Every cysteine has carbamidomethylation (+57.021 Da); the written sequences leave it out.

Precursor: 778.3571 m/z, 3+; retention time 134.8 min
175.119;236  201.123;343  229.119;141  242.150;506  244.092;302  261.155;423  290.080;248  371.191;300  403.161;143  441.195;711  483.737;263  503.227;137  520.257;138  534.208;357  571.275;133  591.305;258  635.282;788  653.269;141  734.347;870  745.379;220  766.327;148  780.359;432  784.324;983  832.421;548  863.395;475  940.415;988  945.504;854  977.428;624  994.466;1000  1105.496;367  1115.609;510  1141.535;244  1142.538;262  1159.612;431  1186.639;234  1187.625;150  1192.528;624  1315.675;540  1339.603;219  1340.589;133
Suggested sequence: VEMHTGEPLFSGANEVDQMNK
Posterior probability: 99%
PTMs: none | Formula: C98H153N27O35S2 | Theoretical neutral mass: 2332.0464 Da | Bond coverage: 12 of 20 | Taxon: Homo sapiens | Neutral mass: 2332.049 Da | Order taken from the database: V1-E2, M3-E7, G12-A13, Q18-M19, N20-K21
Fragment ions:
175.119;236(none)  201.123;343(a2)  229.119;141(b2)  242.150;506(none)  244.092;302(internal NE)  261.155;423(y2)  290.080;248(none)  371.191;300(none)  403.161;143(none)  441.195;711(b8^2)  483.737;263(none)  503.227;137(y4-17)  520.257;138(y4)  534.208;357(none)  571.275;133(b10^2)  591.305;258(none)  635.282;788(y5)  653.269;141(none)  734.347;870(y6)  745.379;220(none)  766.327;148(b7-18)  780.359;432(none)  784.324;983(b7)  832.421;548(none)  863.395;475(y7)  940.415;988(none)  945.504;854(none)  977.428;624(y8)  994.466;1000(b9)  1105.496;367(y10)  1115.609;510(none)  1141.535;244(b10)  1142.538;262(b10 M+1)  1159.612;431(none)  1186.639;234(none)  1187.625;150(none)  1192.528;624(y11)  1315.675;540(none)  1339.603;219(y12)  1340.589;133(none)

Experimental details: Sample organism: Homo sapiens. Precursor fragmentation: HCD.